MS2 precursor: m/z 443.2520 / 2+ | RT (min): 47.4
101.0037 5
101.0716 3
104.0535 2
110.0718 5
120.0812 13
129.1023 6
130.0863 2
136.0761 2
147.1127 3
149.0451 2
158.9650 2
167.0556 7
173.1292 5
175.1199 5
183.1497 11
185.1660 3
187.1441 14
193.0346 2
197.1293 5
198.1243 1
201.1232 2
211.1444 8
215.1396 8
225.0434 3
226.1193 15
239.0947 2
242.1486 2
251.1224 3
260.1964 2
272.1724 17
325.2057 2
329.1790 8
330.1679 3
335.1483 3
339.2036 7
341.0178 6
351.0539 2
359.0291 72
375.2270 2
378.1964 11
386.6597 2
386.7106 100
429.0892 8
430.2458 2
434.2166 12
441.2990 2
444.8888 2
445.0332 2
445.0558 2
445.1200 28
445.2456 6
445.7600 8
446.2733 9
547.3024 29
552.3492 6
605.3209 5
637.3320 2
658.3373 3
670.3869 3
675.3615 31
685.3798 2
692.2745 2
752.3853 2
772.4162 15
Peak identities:
m/z 175.1199: y1 +R
m/z 335.1483: y2 +C[+57.0215]
m/z 434.2166: y3 +V
m/z 547.3024: y4 +L
m/z 675.3615: y5 +Q
m/z 772.4162: y6 +P
m/z 386.7106: y6^2
m/z 211.1444: b2 +LP
m/z 339.2036: b3 +Q
m/z 658.3373: y5-NH3
m/z 378.1964: y6-NH3^2
m/z 183.1497: a2
m/z 198.1243: internal PQ-CO
m/z 226.1193: internal PQ
m/z 242.1486: internal QL
m/z 101.0716: immonium Q
Best hit: LPQLVC[+57.0215]R
Reliability: secure
Elemental formula: C38H68N12O10S | Calculated monoisotopic mass: 884.4902 Da | Mass error: -0.9 ppm | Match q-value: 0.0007 | Taxon: Homo sapiens | Measured neutral mass: 884.489 Da | Peptide ends: one end was not made by the enzyme | Order taken from the database: none

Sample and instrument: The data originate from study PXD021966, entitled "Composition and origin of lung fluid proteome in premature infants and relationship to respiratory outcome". Source organism: Homo sapiens. The sample: material: tracheal aspirate; clinical group: intubated premature infant with lung injury. Proteins were subjected to digestion with trypsin. Which instrument and fragmentation? Q Exactive and HCD.